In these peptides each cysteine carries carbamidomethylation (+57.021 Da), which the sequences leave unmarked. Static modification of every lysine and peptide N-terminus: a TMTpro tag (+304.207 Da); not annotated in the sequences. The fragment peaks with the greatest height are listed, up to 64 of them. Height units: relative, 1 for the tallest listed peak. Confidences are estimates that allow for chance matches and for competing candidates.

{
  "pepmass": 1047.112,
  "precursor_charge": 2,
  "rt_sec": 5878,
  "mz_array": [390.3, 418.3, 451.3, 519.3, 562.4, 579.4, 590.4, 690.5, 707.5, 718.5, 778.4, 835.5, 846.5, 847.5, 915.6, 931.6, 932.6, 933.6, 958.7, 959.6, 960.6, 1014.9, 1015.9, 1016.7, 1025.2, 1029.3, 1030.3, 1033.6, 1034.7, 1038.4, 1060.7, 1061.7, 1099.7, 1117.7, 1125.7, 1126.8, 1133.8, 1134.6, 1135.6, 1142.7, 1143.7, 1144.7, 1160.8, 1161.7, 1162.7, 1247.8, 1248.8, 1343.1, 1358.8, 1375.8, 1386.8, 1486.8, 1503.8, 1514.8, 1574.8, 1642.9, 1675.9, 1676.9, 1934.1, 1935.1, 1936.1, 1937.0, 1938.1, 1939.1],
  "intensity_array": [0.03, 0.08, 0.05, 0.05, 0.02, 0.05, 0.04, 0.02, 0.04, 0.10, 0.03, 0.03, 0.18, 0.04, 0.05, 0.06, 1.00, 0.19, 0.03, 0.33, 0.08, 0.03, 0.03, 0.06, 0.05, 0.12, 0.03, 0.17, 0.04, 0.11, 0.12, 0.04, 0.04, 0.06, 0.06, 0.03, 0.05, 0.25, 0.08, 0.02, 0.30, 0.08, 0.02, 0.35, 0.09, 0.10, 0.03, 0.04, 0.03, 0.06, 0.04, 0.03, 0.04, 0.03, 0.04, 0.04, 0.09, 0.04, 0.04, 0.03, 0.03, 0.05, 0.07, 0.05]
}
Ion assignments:
ion	m/z
y1 +K	451.3
y2 +Q	579.4
y3 +Q	707.5
y4 +A	778.4
y5 +G	835.5
y6 +P	932.6
y7 +T	1033.6
y8 +T	1134.6
y9 +I	1247.8
y10 +Q	1375.8
y11 +Q	1503.8
y12 +A	1574.8
y13 +T	1675.9
b1 +I	418.3
b2 +T	519.3
b3 +A	590.4
b4 +Q	718.5
b5 +Q	846.5
b6 +I	959.6
b7 +T	1060.7
b8 +T	1161.7
b11 +PGA	1386.8
b12 +Q	1514.8
b13 +Q	1642.9
y6-NH3	915.6
y7-NH3	1016.7
y8-NH3	1117.7
b8-H2O	1143.7
a1	390.3
a6	931.6
a8	1133.8
parent-H2O^2	1038.4
b5 isotope	847.5
y6 isotope	933.6
b6 isotope	960.6
y7 isotope	1034.7
b7 isotope	1061.7
y8 isotope	1135.6
b8 isotope	1162.7
y9 isotope	1248.8
y13 isotope	1676.9
Top hit: ITAQQITTPGAQQK (99%)
Calculated monoisotopic mass: 2092.2137 Da; Matched intensity: 83%; Bonds covered: 13 of 13; Source protein: E1A-binding protein p400 (EP400, Q96L91); Protein's organism: Homo sapiens

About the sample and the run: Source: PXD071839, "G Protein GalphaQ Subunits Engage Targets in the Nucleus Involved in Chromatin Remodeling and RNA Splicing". This sample is of Homo sapiens origin. Sample details: strain: HEK293A; material: cells; extract: streptavidin pulldown of biotinylated proteins; multiplexed conditions: Galphaq(Q209L)-TurboID, Galphaq(wild type)-TurboID, TurboID-CaaX control. The digesting enzyme was trypsin. Fragmentation: CID; instrument: Orbitrap Fusion. Fragments were measured at unit resolution, so match them within 0.5 m/z.